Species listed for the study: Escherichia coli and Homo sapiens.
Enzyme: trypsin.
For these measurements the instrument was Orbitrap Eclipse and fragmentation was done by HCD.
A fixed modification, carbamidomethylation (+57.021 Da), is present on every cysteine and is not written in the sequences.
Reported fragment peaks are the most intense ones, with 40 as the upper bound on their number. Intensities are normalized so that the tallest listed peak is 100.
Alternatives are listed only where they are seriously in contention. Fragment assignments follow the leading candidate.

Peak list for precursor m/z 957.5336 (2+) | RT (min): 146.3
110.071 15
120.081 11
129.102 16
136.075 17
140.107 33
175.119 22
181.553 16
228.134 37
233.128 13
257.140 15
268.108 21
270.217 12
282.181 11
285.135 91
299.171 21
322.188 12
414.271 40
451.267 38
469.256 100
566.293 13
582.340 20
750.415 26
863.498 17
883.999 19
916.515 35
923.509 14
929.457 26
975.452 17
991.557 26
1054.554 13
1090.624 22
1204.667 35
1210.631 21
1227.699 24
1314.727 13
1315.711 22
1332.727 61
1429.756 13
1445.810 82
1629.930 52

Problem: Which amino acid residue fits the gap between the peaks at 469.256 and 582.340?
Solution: The distance between the peaks is 113.084, which fits the residue mass of leucine or isoleucine (L/I), 113.084.

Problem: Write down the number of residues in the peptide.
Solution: Its length is 15 residues.

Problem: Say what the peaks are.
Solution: 110.071 -> immonium H, 120.081 -> immonium F, 136.075 -> immonium Y, 175.119 -> y1, 228.134 -> internal VQ, 257.140 -> a2, 285.135 -> b2, 322.188 -> internal HK(prop), 451.267 -> y3, 469.256 -> b3, 566.293 -> y4, 582.340 -> b4, 750.415 -> y6, 863.498 -> y7, 883.999 -> y14++, 923.509 -> b7, 991.557 -> y8, 1090.624 -> y9, 1204.667 -> y10, 1314.727 -> y11-H2O, 1315.711 -> y11-NH3, 1332.727 -> y11, 1445.810 -> y12, 1629.930 -> y13

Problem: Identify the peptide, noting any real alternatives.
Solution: FHK(prop)LQNVQIALDYLR, fairly confident, 90%

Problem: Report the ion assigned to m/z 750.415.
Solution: The annotation at m/z 750.415 is y6, which stands for the last 6 residues (ALDYLR), charge 1+.

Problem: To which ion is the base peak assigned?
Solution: Assignment for m/z 469.256: b3, i.e. the first 3 residues (FHK), charge 1+.

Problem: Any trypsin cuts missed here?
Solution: Missed sites: 0.